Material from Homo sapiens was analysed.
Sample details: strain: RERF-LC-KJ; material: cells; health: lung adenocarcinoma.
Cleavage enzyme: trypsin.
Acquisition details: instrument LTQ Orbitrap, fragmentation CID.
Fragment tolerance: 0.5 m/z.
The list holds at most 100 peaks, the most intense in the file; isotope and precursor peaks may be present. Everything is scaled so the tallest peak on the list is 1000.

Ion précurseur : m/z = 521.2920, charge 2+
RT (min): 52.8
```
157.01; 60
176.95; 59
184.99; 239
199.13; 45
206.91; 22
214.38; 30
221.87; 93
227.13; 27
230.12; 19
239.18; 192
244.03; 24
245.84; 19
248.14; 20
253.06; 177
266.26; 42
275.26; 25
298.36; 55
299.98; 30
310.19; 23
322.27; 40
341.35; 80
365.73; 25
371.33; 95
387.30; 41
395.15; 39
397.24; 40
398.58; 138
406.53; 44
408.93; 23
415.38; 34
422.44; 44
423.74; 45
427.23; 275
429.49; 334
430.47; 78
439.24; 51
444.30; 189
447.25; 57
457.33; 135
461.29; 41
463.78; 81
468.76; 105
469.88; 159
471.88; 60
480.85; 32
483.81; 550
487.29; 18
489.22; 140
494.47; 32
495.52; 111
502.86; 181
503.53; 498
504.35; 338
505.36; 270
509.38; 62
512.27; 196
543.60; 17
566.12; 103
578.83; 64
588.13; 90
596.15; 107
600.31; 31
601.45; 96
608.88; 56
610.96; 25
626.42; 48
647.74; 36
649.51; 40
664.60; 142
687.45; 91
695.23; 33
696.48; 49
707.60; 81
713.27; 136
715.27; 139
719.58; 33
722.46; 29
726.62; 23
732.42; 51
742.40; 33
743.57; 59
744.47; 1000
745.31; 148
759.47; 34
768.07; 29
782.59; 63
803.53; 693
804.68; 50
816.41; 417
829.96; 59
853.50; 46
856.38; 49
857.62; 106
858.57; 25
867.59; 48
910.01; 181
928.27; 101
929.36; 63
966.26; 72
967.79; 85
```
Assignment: AIIPSHLAYG (high)
Chemical formula: C49H76N12O13 | Intensity explained: 35% | Bonds covered: 5 of 9 | Protein match: Peptidyl-prolyl cis-trans isomerase FKBP11 (FKBP11, Q9NYL4) | Position in protein: 111-120 | Taxon: Homo sapiens
Ions assigned: b2 = 184.99; y2 = 239.18; b3 = 298.36; y3 = 310.19; y8++ = 429.49; b9++ = 483.81; prec-H2O++ = 512.27; b6-H2O = 601.45; b7 = 732.42; y7 = 744.47; y7 13C = 745.31; b8 = 803.53; b8 13C = 804.68; y8 = 857.62; y8 13C = 858.57